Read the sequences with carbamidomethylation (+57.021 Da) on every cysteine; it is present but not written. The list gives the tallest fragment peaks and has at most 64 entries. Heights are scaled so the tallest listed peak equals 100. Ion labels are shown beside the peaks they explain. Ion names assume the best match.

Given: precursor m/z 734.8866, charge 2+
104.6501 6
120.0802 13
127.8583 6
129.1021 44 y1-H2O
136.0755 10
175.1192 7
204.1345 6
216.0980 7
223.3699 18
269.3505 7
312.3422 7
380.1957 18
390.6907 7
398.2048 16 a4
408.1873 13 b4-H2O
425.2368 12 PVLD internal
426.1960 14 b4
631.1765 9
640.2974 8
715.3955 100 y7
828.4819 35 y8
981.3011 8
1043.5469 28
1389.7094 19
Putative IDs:
#1 [Gln->pyro-Glu]-QNSISQIPVLDGSK, probability 60%
Neutral mass: 1467.759 Da

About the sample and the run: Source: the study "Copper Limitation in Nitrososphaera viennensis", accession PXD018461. The biological source of the sample is Nitrososphaera viennensis EN76. Recorded for this sample: strain: EN76; material: cells; treatment: copper limitation (TETA chelator); time: 13 days; extract: TRIzol protein extract. The digestion used trypsin. Run on Q Exactive Plus. Fragment peaks have been charge-reduced to 1+ wherever their charge could be determined.